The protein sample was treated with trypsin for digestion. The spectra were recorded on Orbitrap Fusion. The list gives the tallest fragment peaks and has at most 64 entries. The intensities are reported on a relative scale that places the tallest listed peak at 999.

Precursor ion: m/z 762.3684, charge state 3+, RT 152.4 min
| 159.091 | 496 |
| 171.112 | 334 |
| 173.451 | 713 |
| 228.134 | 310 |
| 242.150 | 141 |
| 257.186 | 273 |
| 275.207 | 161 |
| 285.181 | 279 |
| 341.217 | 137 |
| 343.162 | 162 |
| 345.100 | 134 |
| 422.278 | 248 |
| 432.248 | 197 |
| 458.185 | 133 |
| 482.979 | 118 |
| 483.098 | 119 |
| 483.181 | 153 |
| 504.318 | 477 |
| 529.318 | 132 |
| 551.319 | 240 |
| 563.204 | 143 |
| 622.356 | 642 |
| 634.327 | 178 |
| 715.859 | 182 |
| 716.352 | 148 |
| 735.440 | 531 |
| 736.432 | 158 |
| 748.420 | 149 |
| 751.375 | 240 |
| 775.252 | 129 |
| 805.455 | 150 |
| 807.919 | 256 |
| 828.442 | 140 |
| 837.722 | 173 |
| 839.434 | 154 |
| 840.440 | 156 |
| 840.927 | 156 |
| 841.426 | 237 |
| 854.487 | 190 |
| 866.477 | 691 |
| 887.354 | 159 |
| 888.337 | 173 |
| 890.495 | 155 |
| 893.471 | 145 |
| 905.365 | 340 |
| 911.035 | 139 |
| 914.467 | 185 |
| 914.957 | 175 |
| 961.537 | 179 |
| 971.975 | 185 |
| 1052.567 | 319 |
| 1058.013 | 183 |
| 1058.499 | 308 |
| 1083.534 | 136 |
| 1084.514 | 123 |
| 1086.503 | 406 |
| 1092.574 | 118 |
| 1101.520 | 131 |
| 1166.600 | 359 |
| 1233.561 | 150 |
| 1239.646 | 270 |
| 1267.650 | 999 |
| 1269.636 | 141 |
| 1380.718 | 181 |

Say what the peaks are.
275.207 y2+ +KK | 422.278 y3+ +F | 551.319 y4+ +E | 622.356 y5+ +A | 735.440 y6+ +I | 866.477 y7+ +M | 1052.567 y8+ +W | 1166.600 y9+ +N | 1267.650 y10+ +T | 634.327 y10++ | 1380.718 y11+ +I | 840.927 y14++ +DNA | 914.467 y15++ +F | 971.975 y16++ +D | 1058.013 y18++ +GD | 1086.503 y19++ +G | 171.112 b2+ +LG | 228.134 b3+ +G | 343.162 b4+ +D | 458.185 b5+ +D | 905.365 b9+ | 1233.561 b12+ +ITN | 887.354 b9-H2O+ | 888.337 b9-NH3+ | 159.091 Imm-W | 841.426 y14++ iso1

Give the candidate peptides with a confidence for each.
LGGDDFDNAITNWMIAEFKK (0.99)

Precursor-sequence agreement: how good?
With a calculated m/z of 762.3684, the error comes to 0.0 ppm.

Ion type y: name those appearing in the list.
y2, y3, y4, y5, y6, y7, y8, y9, y10, y11, y14, y15, y16, y18 and y19.